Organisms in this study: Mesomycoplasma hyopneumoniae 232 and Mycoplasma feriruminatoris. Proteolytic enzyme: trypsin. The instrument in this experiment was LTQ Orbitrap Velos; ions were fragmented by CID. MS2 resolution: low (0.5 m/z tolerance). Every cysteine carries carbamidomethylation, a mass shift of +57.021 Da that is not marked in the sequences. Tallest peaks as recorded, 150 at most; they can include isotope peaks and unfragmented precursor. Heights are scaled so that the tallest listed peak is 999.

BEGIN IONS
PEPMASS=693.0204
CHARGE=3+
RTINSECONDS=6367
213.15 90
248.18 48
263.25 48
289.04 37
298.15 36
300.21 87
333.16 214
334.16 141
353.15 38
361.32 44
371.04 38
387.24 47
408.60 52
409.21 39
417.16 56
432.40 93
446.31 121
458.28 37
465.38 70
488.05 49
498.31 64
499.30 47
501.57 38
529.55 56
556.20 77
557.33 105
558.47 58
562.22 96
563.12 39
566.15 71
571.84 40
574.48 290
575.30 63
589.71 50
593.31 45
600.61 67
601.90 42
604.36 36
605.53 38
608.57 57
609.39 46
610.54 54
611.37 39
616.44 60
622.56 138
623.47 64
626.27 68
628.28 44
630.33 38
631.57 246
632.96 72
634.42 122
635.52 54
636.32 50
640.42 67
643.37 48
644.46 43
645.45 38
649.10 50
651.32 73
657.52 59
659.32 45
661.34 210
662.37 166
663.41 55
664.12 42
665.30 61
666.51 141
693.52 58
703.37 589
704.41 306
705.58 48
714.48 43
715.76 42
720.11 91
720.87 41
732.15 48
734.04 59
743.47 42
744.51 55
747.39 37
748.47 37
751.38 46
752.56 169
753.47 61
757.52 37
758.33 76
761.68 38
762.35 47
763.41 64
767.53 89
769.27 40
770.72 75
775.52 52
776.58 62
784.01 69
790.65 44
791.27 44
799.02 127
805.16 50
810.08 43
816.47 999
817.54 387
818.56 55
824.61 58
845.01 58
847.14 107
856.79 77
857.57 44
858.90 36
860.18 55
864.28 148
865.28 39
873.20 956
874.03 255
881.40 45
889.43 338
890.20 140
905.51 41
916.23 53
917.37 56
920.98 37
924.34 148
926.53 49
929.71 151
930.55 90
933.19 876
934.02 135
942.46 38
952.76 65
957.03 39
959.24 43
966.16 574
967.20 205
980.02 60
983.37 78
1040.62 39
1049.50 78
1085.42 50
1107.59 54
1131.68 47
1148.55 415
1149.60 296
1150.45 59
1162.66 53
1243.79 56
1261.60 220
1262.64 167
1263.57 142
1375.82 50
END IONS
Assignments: y2 (333.16), y3 (446.31), y4 (574.48), y5 (703.37), y6 (816.47), y7 (929.71), y14^2 (889.43), y15^2 (933.19), b2 (213.15), b3 (300.21), b5 (498.31), b6 (661.34), b8 (905.51), b10 (1148.55), b11 (1261.60), b11^2 (631.57), b13^2 (752.56), b15^2 (873.20), b16^2 (966.16), y4-NH3 (557.33), b7-H2O (758.33), y4+i (575.30), y5+i (704.41), y6+i (817.54), y7+i (930.55), b10+i (1149.60), b11+i (1262.64)
Candidates: {"LVSPTYDENELLEQLWK": "confident"}
Modified residues: none
Elemental formula: C95H145N21O31
Precursor mass error: -1.0 ppm
Share of listed intensity explained: 51%
Bonds covered: 12 of 16
Neutral mass: 2076.039 Da